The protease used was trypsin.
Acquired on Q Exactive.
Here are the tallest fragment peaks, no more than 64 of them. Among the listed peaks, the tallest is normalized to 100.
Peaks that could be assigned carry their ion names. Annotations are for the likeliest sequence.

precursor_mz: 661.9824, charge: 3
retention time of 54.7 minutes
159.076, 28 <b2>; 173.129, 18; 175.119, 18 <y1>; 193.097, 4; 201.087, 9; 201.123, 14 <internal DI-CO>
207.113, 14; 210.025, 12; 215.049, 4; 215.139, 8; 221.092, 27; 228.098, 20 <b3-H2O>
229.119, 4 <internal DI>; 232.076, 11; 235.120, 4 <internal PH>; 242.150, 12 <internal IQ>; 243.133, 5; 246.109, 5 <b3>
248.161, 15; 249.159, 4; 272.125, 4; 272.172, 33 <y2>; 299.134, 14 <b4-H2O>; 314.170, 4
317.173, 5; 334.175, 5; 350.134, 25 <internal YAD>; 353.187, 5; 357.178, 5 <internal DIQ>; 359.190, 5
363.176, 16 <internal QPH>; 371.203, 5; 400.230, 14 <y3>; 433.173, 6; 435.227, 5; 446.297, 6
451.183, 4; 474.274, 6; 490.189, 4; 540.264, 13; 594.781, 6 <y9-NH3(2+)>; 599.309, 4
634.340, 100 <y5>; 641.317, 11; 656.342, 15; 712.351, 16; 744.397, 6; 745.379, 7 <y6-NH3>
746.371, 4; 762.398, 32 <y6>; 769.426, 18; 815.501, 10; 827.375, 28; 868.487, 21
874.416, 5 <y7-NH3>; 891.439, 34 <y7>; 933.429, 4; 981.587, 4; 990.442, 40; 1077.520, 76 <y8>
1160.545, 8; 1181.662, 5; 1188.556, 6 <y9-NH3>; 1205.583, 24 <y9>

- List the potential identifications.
  SASAYADIQWEQPHQPR
Confidence: 0.99

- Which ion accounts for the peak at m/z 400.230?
  The m/z 400.230 peak is y3, meaning the last 3 residues (QPR), charge 1+.

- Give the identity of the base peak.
  Assignment for m/z 634.340: y5, i.e. the last 5 residues (PHQPR), charge 1+.

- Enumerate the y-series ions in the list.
  y1, y2, y3, y5, y6, y7, y8 and y9.